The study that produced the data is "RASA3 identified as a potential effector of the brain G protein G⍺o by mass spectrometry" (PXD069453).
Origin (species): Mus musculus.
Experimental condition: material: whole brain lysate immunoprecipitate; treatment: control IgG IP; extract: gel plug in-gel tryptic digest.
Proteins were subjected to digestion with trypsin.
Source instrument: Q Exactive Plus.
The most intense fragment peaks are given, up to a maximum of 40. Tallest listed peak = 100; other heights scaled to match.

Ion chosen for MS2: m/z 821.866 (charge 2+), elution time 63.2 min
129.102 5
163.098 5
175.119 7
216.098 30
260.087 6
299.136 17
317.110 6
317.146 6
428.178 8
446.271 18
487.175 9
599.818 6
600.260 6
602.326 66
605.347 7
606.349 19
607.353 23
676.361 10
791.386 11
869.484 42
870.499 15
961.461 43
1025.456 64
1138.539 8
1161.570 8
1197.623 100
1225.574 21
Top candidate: GSGDTSISM[+15.9949]DTEASIR
How sure: 0.99
Modifications: oxidation on M9
Molecular formula: C63H107N19O30S
Monoisotopic mass: 1641.7152 Da
Explained intensity: 38%
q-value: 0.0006
From protein: Leucine-rich repeat flightless-interacting protein 1 (Lrrfip1, Q3UZ39)
Location: 87-102
Order not shown by the fragments: G1-D4, S8-M9, T11-E12, A13-I15
What each peak is: 175.119 = y1, 446.271 = y4, 676.361 = y6, 791.386 = y7, 1025.456 = y9, 1138.539 = y10, 1225.574 = y11, 317.110 = b4, 961.461 = y9-CH4SO, 1161.570 = y11-CH4SO, 487.175 = b6-H2O, 600.260 = b7-H2O, 260.087 = int SGD
Probable co-eluting peptide: SQTEPGSSPGIPSGVSR (2+), giving 216.098 = b2, 317.146 = b3, 602.326 = y6, 869.484 = y9, 1197.623 = y13